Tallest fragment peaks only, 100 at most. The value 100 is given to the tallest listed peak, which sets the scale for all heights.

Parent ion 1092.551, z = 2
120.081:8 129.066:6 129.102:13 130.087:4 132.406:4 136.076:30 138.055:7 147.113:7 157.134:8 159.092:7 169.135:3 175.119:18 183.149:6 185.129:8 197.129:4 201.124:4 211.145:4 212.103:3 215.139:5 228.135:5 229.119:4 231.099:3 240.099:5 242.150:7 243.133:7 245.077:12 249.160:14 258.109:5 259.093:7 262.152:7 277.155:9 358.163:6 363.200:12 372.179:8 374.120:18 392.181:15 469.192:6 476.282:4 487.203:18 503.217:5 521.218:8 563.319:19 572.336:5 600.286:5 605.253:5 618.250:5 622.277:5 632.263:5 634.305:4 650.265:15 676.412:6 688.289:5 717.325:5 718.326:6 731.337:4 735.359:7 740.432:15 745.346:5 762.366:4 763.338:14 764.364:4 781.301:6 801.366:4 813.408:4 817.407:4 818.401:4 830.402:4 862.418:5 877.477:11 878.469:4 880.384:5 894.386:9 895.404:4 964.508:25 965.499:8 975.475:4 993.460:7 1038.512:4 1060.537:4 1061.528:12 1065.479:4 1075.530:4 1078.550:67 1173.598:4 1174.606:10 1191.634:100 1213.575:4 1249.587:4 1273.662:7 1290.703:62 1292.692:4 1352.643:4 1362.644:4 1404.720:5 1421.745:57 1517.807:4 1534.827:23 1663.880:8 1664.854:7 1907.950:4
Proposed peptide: YLDEELMVLNSNSISLTSR
How sure: almost certain
Mods: none | Share of listed intensity explained: 69% | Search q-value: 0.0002 | Stretches of unproven order: Y1-L2, N12-I14
Peak identities: 1191.634 [y(11)], 1078.550 [y(10)], 1290.703 [y(12)], 1421.745 [y(13)], 136.076 [immonium Y], 964.508 [y(9)], 1534.827 [y(14)], 563.319 [y(5)], 374.120 [internal DEE], 175.119 [y(1)], 487.203 [internal LDEE], 650.265 [b(5)], 392.181 [b(3)], 249.160 [a(2)], 363.200 [y(3)], 245.077 [internal DE], 1061.528 [y(10)-NH3], 877.477 [y(8)], 1174.606 [y(11)-NH3], 894.386 [b(7)], 277.155 [b(2)], 1663.880 [y(15)], 521.218 [b(4)], 372.179 [internal EEL], 243.133 [internal EL], 262.152 [y(2)], 1273.662 [y(12)-NH3], 259.093 [internal EE], 993.460 [b(8)], 358.163 [internal LDE], 1404.720 [y(13)-NH3], 622.277 [a(5)], 215.139 [internal LT], 228.135 [internal LN], 503.217 [b(4)-H2O], 632.263 [b(5)-H2O], 745.346 [b(6)-H2O], 197.129 [internal LT-H2O], 1517.807 [y(14)-NH3], 1907.950 [y(17)], 476.282 [y(4)], 201.124 [internal SI], 1060.537 [y(10)-H2O], 229.119 [internal LD], 231.099 [internal EE-CO]

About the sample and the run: The sample: strain: H9c2. The proteins had been digested by trypsin. Fragmentation mode: HCD.